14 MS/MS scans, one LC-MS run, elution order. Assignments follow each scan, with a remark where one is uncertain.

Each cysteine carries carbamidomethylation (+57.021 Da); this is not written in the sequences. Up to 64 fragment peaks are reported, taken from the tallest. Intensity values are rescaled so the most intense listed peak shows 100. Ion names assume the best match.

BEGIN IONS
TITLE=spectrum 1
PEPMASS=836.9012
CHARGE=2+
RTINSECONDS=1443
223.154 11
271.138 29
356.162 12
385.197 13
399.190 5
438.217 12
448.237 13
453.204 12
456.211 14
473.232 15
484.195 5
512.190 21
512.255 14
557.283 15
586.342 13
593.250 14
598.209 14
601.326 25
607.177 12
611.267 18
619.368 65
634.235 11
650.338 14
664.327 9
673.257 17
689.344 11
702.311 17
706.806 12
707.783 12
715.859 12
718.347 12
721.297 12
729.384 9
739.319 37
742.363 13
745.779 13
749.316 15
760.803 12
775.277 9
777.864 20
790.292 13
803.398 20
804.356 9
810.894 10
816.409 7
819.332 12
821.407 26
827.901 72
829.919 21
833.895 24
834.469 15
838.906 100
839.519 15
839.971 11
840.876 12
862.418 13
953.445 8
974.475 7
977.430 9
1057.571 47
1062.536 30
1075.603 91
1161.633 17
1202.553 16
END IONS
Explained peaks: 821.41 -> y7; 1062.54 -> y9 +QL; 1161.63 -> y10 +V; 512.19 -> b4; 611.27 -> b5 +V; 739.32 -> b6 +Q; 953.45 -> b8 +LT; 803.40 -> y7-H2O; 593.25 -> b5-H2O; 721.30 -> b6-H2O; 484.20 -> a4; 827.90 -> precursor-H2O²⁺
Top candidate: ENMHVQLTQQTSEK, probability 0.90

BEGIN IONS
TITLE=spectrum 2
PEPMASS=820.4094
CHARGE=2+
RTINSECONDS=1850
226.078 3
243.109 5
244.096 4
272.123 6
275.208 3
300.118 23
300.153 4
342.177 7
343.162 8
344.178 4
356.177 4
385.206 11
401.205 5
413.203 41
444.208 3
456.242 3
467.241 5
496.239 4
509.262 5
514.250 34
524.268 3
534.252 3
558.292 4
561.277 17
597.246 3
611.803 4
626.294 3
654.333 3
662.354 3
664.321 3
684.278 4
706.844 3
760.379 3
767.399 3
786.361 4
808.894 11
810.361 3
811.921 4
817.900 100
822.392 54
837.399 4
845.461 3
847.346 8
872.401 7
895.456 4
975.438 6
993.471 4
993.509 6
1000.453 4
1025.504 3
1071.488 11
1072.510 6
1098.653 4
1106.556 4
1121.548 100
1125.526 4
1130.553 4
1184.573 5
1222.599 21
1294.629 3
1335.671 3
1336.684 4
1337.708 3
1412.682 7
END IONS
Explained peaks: 872.40 -> y7; 1000.45 -> y8 +Q; 1071.49 -> y9 +A; 1184.57 -> y10 +L; 1412.68 -> y12 +DL; 706.84 -> y12²⁺; 343.16 -> b3 +VQD; 456.24 -> b4 +L; 626.29 -> b11²⁺
Top candidate: VQDLLAQCGEHLEK, probability 0.90

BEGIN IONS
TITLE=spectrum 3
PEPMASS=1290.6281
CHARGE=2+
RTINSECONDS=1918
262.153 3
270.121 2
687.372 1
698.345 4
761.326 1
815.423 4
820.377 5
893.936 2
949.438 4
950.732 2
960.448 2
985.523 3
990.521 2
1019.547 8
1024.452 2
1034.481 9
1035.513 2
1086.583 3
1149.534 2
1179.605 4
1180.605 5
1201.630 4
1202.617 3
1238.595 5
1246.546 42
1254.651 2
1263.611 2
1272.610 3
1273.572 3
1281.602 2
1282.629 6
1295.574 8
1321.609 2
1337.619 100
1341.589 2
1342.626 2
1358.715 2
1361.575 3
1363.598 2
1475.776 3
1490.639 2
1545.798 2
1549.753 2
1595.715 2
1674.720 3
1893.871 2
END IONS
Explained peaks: 262.15 -> y2 +SR; 820.38 -> y9; 949.44 -> y10 +E; 1149.53 -> y12 +SL; 1263.61 -> y14 +GG; 1595.72 -> y18; 1893.87 -> y21 +QGL; 687.37 -> b7; 815.42 -> b8 +Q; 985.52 -> b10 +GL; 1086.58 -> b11 +T; 1246.55 -> y14-NH3; 1281.60 -> precursor-H2O²⁺
Top candidate: ILQSSSAQGLTSSGGGSLEGGNSSGVSR, probability 0.90

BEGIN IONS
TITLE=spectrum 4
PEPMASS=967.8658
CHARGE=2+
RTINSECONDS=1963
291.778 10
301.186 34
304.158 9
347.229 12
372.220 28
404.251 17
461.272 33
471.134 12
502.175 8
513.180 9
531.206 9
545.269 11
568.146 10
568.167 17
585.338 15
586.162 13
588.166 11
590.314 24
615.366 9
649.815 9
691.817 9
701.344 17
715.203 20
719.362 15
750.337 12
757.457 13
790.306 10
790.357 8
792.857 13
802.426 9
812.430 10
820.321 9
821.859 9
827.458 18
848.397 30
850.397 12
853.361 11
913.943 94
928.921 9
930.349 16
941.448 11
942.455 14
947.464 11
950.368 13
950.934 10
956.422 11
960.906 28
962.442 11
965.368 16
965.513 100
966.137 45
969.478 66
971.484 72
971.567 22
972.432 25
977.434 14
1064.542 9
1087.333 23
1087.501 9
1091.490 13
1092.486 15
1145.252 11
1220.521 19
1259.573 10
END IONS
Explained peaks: 347.23 -> y3 +LSK; 404.25 -> y4 +G; 461.27 -> y5 +G; 590.31 -> y6 +E; 719.36 -> y7 +E; 848.40 -> y8 +E; 977.43 -> y9 +E; 1091.49 -> y10 +N; 1220.52 -> y11 +E; 790.31 -> y14²⁺ +DDE; 471.13 -> b4; 586.16 -> b5 +D; 715.20 -> b6 +E; 1087.33 -> b9 +ENE; 701.34 -> y7-H2O; 568.15 -> b5-H2O; 502.18 -> int EENE; 1092.49 -> y10 iso1
Top candidate: (pyro)-QDEDDEENEEEEGGLSK, probability 0.99

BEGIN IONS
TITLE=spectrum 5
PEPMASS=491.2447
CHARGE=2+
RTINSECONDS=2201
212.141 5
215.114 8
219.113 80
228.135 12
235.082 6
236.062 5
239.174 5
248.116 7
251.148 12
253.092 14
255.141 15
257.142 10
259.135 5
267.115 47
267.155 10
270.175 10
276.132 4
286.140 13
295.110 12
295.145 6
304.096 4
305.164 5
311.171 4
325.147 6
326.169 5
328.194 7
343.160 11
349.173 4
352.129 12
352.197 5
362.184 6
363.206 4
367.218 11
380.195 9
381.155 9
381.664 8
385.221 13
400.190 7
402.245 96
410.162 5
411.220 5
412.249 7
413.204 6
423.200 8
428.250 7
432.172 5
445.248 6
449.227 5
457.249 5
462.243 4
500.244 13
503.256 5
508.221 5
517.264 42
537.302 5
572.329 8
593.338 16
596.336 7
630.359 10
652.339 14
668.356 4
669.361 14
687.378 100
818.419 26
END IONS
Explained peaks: 402.25 -> y4; 517.26 -> y5 +D; 259.14 -> y5²⁺; 630.36 -> y6 +I; 687.38 -> y7 +G; 818.42 -> y8 +M; 295.11 -> b2 +YM; 352.13 -> b3 +G; 215.11 -> y2-NH3; 328.19 -> y3-NH3; 385.22 -> y4-NH3; 500.24 -> y5-NH3; 669.36 -> y7-H2O; 267.12 -> a2; 228.14 -> int GLG; 286.14 -> int GID; 343.16 -> int GIDG
Top candidate: YMGIDGLGR, probability 0.99

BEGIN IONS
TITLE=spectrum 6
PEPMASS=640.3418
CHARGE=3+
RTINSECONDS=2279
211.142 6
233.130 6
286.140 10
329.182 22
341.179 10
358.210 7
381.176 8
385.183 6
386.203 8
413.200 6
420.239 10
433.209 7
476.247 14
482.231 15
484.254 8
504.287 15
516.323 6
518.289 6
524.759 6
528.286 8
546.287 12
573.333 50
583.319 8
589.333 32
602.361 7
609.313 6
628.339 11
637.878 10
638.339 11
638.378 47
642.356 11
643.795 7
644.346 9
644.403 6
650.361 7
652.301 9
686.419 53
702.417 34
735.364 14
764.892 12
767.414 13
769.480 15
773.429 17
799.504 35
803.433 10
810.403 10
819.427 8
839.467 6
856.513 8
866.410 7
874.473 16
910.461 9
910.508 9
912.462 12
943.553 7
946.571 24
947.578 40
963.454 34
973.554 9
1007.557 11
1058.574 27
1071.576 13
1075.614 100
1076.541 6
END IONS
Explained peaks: 589.33 -> y5; 702.42 -> y6 +I; 839.47 -> y7 +H; 420.24 -> y7²⁺; 910.51 -> y8 +A; 1007.56 -> y9 +P; 504.29 -> y9²⁺; 767.41 -> y13²⁺; 386.20 -> b4; 652.30 -> b6 +HE; 912.46 -> b8 +LF; 609.31 -> b11²⁺ +PAH; 358.21 -> a4
Top candidate: SANLHELFPAHITEALR, probability 0.90

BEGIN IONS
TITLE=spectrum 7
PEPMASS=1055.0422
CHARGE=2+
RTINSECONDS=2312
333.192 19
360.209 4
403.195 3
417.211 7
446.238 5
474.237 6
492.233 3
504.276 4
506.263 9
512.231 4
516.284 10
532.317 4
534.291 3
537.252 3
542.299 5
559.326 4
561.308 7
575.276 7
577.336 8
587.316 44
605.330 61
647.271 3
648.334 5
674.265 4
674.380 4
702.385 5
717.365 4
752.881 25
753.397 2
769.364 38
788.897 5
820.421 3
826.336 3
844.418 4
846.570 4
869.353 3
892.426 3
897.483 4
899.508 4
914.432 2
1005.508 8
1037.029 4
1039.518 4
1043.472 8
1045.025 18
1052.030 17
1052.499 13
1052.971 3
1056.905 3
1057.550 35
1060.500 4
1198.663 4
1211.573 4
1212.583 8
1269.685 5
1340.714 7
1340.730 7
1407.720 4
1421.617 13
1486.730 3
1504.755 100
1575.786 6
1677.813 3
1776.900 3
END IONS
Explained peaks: 333.19 -> y2 +WK; 769.36 -> y6; 1211.57 -> y11; 1407.72 -> y13 +PV; 1504.76 -> y14 +P; 752.88 -> y14²⁺; 1575.79 -> y15 +A; 1005.51 -> y19²⁺; 534.29 -> b5; 605.33 -> b6 +A; 702.39 -> b7 +P; 1269.69 -> b13; 1340.71 -> b14 +A; 1776.90 -> b18; 1486.73 -> y14-H2O; 516.28 -> b5-H2O; 587.32 -> b6-H2O; 577.34 -> a6
Top candidate: VGYLTAPPVGNSLAPHSDWK, probability 0.90

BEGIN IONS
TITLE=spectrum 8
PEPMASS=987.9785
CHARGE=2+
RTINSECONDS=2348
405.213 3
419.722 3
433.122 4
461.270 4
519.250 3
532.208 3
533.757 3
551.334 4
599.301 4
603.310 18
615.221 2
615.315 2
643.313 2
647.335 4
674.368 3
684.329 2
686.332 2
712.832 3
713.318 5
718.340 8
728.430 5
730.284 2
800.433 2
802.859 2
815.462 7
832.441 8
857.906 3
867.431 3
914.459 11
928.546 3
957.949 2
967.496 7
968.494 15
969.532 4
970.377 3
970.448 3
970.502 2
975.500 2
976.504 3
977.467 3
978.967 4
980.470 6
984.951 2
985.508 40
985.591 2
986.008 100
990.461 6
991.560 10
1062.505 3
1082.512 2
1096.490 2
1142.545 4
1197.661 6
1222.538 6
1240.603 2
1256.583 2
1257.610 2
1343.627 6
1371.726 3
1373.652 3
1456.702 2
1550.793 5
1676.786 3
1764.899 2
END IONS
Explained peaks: 405.21 -> y3 +ETR; 603.31 -> y5 +PT; 718.34 -> y6 +D; 914.46 -> y8 +PV; 1142.55 -> y10 +NN; 1256.58 -> y11 +N; 1343.63 -> y12 +S; 1456.70 -> y13 +L; 1676.79 -> y15 +GY; 519.25 -> b5; 1257.61 -> b12; 615.32 -> b6-NH3; 1240.60 -> b12-NH3; 978.97 -> precursor-H2O²⁺
Top candidate: NLAGYLSNNNPVDPTETR, probability 0.99

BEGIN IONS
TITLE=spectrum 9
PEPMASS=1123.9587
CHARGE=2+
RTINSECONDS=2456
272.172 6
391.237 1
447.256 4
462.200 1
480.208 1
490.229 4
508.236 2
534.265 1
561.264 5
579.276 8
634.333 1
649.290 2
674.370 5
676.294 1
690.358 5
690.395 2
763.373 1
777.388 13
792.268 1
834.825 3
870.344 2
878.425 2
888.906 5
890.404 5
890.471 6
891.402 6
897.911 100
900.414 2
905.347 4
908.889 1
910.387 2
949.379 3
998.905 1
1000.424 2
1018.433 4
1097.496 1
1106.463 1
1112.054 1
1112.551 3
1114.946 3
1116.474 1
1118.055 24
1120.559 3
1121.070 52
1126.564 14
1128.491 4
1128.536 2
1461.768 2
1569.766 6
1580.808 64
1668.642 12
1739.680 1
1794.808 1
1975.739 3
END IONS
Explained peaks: 272.17 -> y2 +PR; 534.27 -> y4 +FD; 649.29 -> y5 +D; 1668.64 -> y14; 834.83 -> y14²⁺; 1739.68 -> y15 +A; 870.34 -> y15²⁺; 949.38 -> y17²⁺ +SA; 998.91 -> y18²⁺ +V; 508.24 -> b5; 579.28 -> b6 +A; 763.37 -> b8 +PS; 1106.46 -> b11 +NND; 1975.74 -> b18; 490.23 -> b5-H2O; 561.26 -> b6-H2O; 1114.95 -> precursor-H2O²⁺
Top candidate: SYVSAAPSNNDDDFDDFDPR, probability 0.90

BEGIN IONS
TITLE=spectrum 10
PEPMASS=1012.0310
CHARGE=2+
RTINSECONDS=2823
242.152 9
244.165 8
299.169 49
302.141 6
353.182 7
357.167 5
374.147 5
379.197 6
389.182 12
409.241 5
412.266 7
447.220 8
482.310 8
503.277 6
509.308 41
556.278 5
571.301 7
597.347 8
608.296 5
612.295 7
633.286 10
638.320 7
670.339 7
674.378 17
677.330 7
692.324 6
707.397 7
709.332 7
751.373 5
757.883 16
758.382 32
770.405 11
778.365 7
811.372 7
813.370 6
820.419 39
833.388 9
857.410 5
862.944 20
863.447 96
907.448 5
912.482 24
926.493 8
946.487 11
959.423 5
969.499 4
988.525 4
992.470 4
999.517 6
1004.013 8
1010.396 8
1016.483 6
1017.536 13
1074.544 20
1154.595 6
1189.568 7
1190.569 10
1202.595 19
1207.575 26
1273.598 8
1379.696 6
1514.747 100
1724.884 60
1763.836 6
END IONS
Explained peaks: 244.17 -> y2 +PK; 1514.75 -> y14; 757.88 -> y14²⁺; 1724.88 -> y16 +PI; 862.94 -> y16²⁺; 912.48 -> y17²⁺ +V; 299.17 -> b3 +AQV; 509.31 -> b5 +PI; 707.40 -> b7 +PT; 1017.54 -> b9 +YF; 379.20 -> b4-NH3; 999.52 -> b9-H2O; 1273.60 -> b12-NH3; 409.24 -> int PIPT
Top candidate: AQVPIPTYFTGDYGVVAPK, probability 0.90

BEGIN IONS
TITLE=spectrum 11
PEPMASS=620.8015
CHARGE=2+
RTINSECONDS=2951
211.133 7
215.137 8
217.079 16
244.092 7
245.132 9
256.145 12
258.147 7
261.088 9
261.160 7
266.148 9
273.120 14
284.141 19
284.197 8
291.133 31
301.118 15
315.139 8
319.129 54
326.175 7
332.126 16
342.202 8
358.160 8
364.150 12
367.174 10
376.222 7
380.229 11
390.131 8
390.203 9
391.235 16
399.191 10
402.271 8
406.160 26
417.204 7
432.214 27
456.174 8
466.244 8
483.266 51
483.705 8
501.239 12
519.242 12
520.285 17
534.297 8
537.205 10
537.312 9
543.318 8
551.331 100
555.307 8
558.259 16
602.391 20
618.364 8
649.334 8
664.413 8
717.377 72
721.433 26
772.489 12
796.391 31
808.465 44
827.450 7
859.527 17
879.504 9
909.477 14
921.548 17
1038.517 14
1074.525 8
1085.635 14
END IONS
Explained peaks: 391.24 -> y3 +MLK; 520.29 -> y4 +E; 649.33 -> y5 +E; 796.39 -> y6 +F; 909.48 -> y7 +L; 1038.52 -> y8 +E; 332.13 -> b3 +AME
Top candidate: AMELFEEMLK, probability 0.90

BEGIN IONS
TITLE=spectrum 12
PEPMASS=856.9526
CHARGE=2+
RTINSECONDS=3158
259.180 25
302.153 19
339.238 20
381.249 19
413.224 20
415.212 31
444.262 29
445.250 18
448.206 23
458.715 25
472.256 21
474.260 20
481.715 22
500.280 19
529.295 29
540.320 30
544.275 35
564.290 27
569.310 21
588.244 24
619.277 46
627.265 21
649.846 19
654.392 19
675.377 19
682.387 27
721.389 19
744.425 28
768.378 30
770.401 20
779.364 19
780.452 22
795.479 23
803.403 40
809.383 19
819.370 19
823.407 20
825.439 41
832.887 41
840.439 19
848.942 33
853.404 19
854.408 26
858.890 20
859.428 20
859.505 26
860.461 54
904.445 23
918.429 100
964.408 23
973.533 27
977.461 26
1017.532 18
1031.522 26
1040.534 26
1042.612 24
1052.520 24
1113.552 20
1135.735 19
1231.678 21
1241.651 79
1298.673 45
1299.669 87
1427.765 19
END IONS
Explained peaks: 619.28 -> y6; 803.40 -> y8 +LA; 918.43 -> y9 +D; 1031.52 -> y10 +I; 1241.65 -> y12 +PL; 1298.67 -> y13 +G; 649.85 -> y13²⁺; 472.26 -> b5; 569.31 -> b6 +P; 682.39 -> b7 +L; 795.48 -> b8 +I; 564.29 -> y11-NH3²⁺; 444.26 -> a5; 302.15 -> int GLM; 381.25 -> int GPLI
Top candidate: LGLMGPLIDLAGNGTDR, probability 0.90

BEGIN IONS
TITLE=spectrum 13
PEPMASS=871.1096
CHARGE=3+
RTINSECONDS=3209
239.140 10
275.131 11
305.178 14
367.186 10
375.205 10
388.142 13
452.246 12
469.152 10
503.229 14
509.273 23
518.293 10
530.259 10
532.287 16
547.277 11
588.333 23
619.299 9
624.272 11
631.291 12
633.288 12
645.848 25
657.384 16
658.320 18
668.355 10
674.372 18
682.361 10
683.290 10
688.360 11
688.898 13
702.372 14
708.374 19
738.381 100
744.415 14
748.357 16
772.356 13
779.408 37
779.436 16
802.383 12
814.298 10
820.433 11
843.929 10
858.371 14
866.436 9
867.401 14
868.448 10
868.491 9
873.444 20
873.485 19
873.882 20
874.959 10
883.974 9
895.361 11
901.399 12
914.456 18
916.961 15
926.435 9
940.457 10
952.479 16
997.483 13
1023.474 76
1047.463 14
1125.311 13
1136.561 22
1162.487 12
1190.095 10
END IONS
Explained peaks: 305.18 -> y3 +ASK; 452.25 -> y4 +F; 509.27 -> y5 +G; 708.37 -> y7 +QA; 779.41 -> y8 +A; 1023.47 -> y10 +DE; 1136.56 -> y11 +I; 657.38 -> b6; 820.43 -> b7 +Y; 588.33 -> b10²⁺ +EIL; 645.85 -> b11²⁺ +D; 738.38 -> b13²⁺ +NA; 916.96 -> b16²⁺ +IDE; 952.48 -> b17²⁺ +A; 503.23 -> y10-H2O²⁺; 843.93 -> b15-NH3²⁺
Top candidate: GLHHLVYEILDNAIDEAQAGFASK, probability 0.90

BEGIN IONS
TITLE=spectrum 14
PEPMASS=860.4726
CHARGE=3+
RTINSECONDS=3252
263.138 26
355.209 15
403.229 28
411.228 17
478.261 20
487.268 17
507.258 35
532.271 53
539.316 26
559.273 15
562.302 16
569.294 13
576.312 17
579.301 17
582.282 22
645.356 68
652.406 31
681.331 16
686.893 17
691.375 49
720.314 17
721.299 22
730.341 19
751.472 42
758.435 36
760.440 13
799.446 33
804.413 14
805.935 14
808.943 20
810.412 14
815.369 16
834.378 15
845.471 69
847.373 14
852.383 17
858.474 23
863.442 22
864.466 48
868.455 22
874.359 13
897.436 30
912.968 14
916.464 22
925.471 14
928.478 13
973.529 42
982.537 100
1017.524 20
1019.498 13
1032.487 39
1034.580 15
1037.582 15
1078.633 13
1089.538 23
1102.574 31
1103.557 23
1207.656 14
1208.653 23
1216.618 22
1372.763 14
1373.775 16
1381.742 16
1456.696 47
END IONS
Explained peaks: 864.47 -> y8; 1034.58 -> y10 +AV; 1372.76 -> y13 +PIQ; 686.89 -> y13²⁺; 799.45 -> y15²⁺ +PQ; 507.26 -> b5; 982.54 -> b10; 1207.66 -> b12 +PQ; 1373.78 -> y13 iso1
Top candidate: SPPPQPPAPLPQPIQAVVSTLDTTK, probability 0.60
Probably co-isolated: VKPELALPVMSTDVEQSILEDLR, charge 3, m/z 861.46; its peaks: 403.23 -> y3; 532.27 -> y4; 645.36 -> y5; 751.47 -> b7; 845.47 -> y7; 973.53 -> y8; 1078.63 -> b10; 1102.57 -> y9; 1381.74 -> b13

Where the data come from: The sample originates from Arabidopsis thaliana. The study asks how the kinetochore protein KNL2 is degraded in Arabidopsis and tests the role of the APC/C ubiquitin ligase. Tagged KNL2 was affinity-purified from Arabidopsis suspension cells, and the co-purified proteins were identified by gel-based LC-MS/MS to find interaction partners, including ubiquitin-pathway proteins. Sample conditions: extract: IgG bead affinity purification, in-gel tryptic digest. The proteins underwent trypsin digestion. Instrument | maXis.